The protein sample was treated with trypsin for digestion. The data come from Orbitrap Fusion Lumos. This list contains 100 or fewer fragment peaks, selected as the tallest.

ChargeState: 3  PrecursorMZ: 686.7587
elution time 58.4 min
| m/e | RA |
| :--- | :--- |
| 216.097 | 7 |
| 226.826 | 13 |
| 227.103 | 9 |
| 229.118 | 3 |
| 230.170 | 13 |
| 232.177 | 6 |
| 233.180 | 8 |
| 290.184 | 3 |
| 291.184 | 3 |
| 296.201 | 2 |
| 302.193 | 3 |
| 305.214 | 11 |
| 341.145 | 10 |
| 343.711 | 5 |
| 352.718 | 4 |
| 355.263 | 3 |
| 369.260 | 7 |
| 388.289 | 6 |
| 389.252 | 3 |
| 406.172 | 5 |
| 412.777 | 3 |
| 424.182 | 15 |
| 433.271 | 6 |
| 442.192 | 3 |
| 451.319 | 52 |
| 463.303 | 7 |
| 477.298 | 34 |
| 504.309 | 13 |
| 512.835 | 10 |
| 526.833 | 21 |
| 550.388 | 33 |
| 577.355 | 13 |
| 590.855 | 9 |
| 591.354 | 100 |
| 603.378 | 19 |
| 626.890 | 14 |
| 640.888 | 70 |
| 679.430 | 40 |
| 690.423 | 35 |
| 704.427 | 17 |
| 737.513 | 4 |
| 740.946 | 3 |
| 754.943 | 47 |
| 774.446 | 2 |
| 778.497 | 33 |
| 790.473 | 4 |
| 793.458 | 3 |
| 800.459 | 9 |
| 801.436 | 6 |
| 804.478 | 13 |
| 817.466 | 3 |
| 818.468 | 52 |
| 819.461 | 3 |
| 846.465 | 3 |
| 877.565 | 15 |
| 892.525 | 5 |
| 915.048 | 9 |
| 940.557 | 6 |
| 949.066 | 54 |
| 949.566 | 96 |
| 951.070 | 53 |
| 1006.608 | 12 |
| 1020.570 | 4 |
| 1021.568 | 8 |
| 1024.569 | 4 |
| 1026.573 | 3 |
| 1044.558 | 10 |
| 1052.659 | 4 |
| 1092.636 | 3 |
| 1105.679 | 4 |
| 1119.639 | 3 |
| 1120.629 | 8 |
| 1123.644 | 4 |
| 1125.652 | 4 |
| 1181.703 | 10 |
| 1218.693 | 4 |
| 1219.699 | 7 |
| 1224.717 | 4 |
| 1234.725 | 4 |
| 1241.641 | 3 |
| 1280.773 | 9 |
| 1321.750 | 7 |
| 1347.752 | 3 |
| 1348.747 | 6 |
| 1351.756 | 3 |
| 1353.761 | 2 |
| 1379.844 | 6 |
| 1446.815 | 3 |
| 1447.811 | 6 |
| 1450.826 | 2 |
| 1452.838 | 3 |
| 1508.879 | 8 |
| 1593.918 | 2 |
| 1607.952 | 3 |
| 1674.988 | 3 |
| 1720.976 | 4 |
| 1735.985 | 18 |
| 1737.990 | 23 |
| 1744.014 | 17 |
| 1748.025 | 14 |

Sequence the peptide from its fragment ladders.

Neutral mass 2057.254 Da (precursor m/z 686.7587, 3+).

y ions read from the C-terminal end; the starting point is water plus a proton (19.018):
y1 451.319: +432.301 = K(+304.21)
y2 550.388: +99.069 = V
y3 679.430: +129.042 = E
y4 778.497: +99.067 = V
y5 877.565: +99.068 = V
y6 1006.608: +129.043 = E
y7 1105.679: +99.071 = V
y8 1234.725: +129.046 = E
y9 1321.750: +87.025 = S
Gap from the last y ion to MH+: 736.51 = K(+304.21) with the terminal +304.21

b series (read from the N-terminus; start 1.007, a proton):
b1 737.513: +736.506 = K(+304.21) with the terminal +304.21
b ion 1052.659: +315.146 = a stretch that the mass alone does not identify
b ion 1181.703: +129.044 = E
b ion 1280.773: +99.070 = V
b ion 1379.844: +99.071 = V
b ion 1508.879: +129.035 = E
b ion 1607.952: +99.073 = V
From the last b ion to the whole peptide (MH+, less water): 432.30 = K(+304.21)

Match = [TMTpro]-K[TMTpro]SEVEVVEVK[TMTpro], mass (calc.) = 2057.255 Da.

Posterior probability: 99%
Ions assigned:
451.32  y1
550.39  y2
679.43  y3
778.50  y4
877.57  y5
1006.61  y6
1105.68  y7
1234.73  y8
1321.75  y9
737.51  b1
369.26  b1++
412.78  b2++
477.30  b3++
1052.66  b4
526.83  b4++
1181.70  b5
591.35  b5++
1280.77  b6
640.89  b6++
1379.84  b7
690.42  b7++
1508.88  b8
754.94  b8++
1607.95  b9
804.48  b9++
229.12  int EV
305.21  cleaved tag